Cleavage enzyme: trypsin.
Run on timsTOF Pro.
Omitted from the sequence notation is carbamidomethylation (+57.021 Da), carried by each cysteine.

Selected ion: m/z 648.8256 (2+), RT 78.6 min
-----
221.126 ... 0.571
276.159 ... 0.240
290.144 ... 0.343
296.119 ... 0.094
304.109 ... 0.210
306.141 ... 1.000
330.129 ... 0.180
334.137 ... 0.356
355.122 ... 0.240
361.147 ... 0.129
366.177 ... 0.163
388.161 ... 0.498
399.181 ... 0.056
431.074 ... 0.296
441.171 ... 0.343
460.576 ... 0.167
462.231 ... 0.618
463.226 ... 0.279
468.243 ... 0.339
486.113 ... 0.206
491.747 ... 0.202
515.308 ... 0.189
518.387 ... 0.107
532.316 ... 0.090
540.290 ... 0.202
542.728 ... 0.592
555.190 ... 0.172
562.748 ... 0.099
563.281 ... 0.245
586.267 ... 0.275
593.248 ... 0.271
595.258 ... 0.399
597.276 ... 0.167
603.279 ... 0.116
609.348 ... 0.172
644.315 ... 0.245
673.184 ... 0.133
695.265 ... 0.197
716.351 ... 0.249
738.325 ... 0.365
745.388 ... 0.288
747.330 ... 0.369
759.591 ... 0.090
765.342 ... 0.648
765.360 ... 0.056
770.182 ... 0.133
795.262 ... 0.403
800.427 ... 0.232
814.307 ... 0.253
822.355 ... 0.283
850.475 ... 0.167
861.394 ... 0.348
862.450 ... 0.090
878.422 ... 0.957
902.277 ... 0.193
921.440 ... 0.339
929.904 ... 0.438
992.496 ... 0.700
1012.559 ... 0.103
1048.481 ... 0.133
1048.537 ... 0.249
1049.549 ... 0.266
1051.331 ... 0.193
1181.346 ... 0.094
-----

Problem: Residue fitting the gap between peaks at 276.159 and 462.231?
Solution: The step is 186.072; tryptophan (W) has residue mass 186.079 and matches it.

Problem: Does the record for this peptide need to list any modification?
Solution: No, none to report.

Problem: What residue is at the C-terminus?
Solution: The residue is lysine (K).

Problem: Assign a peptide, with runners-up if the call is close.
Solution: TFGILDSTWEK
Match confidence: very strong, 99%

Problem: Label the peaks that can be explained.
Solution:
221.13: a2
276.16: y2
306.14: b3
462.23: y3
532.32: b5
563.28: y4
716.35: b7-H2O
747.33: y6-H2O
765.34: y6
861.39: y7-NH3
878.42: y7
1048.54: y9
1049.55: y9 M+1

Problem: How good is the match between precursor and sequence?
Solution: Since the calculated m/z is 648.8272, the error works out to -2.4 ppm.